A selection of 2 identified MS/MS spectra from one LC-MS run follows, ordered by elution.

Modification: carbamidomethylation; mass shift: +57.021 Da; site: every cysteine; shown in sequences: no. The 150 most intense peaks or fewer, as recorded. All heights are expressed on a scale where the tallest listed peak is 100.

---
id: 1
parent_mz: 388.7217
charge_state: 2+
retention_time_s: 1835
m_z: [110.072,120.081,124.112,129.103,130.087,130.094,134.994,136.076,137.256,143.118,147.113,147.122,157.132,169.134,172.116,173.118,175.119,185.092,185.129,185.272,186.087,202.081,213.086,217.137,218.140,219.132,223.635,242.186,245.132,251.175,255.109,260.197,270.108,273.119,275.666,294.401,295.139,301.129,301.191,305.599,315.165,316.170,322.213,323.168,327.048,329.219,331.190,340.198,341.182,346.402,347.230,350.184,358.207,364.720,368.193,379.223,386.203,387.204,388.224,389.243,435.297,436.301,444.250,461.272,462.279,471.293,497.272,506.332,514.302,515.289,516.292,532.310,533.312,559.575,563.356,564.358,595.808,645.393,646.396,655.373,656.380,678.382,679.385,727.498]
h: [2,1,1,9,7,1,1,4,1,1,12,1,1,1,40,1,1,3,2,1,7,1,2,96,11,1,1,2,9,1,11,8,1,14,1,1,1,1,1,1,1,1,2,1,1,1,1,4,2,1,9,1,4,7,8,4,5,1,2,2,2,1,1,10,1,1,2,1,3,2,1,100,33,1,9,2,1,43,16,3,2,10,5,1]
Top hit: MIANSLK (prob. 99%)
Mods: none
Cleavages seen: 6 of 6
Order not shown by the fragments: none
Peak identities: y1 at 147.113 | y2 at 260.197 | y3 at 347.230 | y4 at 461.272 | y5 at 532.310 | y6 at 645.393 | b2 at 245.132 | y1-H2O at 129.103 | y1-NH3 at 130.087 | y2-H2O at 242.186 | y3-H2O at 329.219 | y4-NH3 at 444.250 | y5-H2O at 514.302 | a2 at 217.137 | int. IA-CO at 157.132 | int. IA at 185.129 | int. AN at 186.087 | int. NS at 202.081 | int. ANS-H2O at 255.109 | int. ANS at 273.119 | int. NSL at 315.165 | int. IANS at 386.203 | a2 13C at 218.140 | int. IANS 13C at 387.204 | y4 13C at 462.279 | y5 13C at 533.312 | y6 13C at 646.396

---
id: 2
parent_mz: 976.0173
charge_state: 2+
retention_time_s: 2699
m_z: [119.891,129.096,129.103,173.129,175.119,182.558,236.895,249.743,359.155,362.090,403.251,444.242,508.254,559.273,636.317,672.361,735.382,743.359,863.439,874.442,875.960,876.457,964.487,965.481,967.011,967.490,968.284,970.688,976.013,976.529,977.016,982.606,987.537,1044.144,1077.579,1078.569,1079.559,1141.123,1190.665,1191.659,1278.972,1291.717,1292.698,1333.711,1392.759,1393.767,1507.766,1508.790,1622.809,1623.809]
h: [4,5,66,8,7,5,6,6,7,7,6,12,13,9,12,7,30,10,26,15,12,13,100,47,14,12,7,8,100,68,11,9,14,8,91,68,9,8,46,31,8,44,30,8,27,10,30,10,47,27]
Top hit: SLKDN[+0.9840]TTLLTQVQTTMR (prob. 99%)
Mods: deamidation on N5
Cleavages seen: 13 of 16
Order not shown by the fragments: S1-L2, T14-M16
Peak identities: y1 at 175.119 | y4 at 508.254 | y5 at 636.317 | y6 at 735.382 | y7 at 863.439 | y8 at 964.487 | y9 at 1077.579 | y10 at 1190.665 | y11 at 1291.717 | y12 at 1392.759 | y13 at 1507.766 | y14 at 1622.809 | y15(2+) at 875.960 | b4 at 444.242 | b5 at 559.273 | b8 at 874.442 | b9 at 987.537 | b7-H2O at 743.359 | a2 at 173.129 | prec-H2O(2+) at 967.011 | prec-NH3(2+) at 967.490 | prec(2+) at 976.013 | int. KDN[+0.9840] at 359.155 | y15(2+) 13C at 876.457 | y10 13C at 1191.659 | y12 13C at 1393.767 | y14 13C at 1623.809

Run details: The sample originates from Homo sapiens. Fragmentation was carried out by HCD.